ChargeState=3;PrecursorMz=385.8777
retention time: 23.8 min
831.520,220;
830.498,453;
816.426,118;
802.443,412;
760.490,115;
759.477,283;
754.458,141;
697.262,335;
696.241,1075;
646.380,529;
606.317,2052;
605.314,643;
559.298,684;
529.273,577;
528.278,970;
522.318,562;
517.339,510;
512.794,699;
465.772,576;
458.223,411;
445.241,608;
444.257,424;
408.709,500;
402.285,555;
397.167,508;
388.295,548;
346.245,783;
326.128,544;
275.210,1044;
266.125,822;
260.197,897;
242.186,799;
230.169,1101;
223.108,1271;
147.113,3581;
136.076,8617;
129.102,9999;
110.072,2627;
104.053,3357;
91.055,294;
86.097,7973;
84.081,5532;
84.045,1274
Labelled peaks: 84.05 (imm. E-H2O), 84.08 (imm. K-NH3), 86.10 (imm. L/I), 104.05 (imm. M), 110.07 (imm. H), 129.10 (y1-H2O), 147.11 (y1), 266.13 (internal-GHA), 275.21 (y2), 326.13 (b3), 388.30 (y3), 397.17 (b4), 512.79 (y9²⁺), 517.34 (y4), 646.38 (y5), 830.50 (y7)
Possible identities:
1. MGHALEEIKK, almost certain
Monoisotopic mass: 1154.6118 Da
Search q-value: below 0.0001
Taxon: Mus musculus
Precursor neutral mass: 1154.611 Da

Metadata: Sample organism: Mus musculus. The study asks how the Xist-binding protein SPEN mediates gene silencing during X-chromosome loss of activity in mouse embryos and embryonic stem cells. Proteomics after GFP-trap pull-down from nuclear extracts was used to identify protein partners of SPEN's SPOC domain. Recorded for this sample: material: nuclear extract; extract: GFP-trap immunoprecipitate. Proteins were cut into peptides with trypsin. Fragment spectra were generated by HCD and measured on Q Exactive HF-X.